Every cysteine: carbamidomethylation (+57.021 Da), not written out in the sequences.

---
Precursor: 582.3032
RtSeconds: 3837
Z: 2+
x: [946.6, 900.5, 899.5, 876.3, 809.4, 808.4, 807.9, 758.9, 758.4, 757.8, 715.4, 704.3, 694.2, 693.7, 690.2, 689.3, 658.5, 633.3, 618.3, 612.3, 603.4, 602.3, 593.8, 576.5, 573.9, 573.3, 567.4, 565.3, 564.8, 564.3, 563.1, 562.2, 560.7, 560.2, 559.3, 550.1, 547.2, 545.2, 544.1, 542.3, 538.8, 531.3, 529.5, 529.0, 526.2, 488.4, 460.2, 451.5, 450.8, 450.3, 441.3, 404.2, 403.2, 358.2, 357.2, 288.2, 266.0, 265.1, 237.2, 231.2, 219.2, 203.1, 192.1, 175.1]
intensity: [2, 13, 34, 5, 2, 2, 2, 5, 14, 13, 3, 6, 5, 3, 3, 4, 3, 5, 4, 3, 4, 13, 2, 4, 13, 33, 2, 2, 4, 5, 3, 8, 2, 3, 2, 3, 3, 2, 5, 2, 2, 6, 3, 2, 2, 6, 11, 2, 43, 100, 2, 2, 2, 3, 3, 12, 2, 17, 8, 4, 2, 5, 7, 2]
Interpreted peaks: {"y1": 175.1, "y2": 288.2, "y3": 403.2, "y4": 460.2, "y5": 531.3, "y6": 602.3, "y7": 715.4, "y7^2": 358.2, "y9": 899.5, "y9^2": 450.3, "b2": 265.1, "b5": 562.2, "b6": 633.3, "b7": 704.3, "b9": 876.3, "a2": 237.2, "precursor-H2O^2": 573.3, "b5 13C": 563.1, "y6 13C": 603.4, "y9 13C": 900.5}
Suggested sequence: YTPSLAAGDLR
Confidence in the match: almost certain, 99%
PTMs: none | Precursor mass error: -5.5 ppm | Organism: Prymnesium parvum | Precursor neutral mass: 1162.592 Da | Residues the ladder does not order: Y1-T2, P3-S4

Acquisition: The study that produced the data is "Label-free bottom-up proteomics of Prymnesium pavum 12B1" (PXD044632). The biological material was derived from Prymnesium parvum. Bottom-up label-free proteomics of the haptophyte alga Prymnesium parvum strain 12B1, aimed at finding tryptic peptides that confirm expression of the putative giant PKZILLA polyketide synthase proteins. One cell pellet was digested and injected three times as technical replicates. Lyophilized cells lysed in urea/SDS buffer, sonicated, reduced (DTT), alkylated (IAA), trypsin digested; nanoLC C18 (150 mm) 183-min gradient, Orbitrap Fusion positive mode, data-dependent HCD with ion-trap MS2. Recorded for this sample: strain: 12B1; material: lyophilized cell pellet; extract: tryptic peptides (urea/SDS lysate). Proteins were subjected to digestion with trypsin. Fragmentation was carried out by CID, with Orbitrap Fusion as the instrument. The fragment scans are low resolution (about ±0.5 m/z).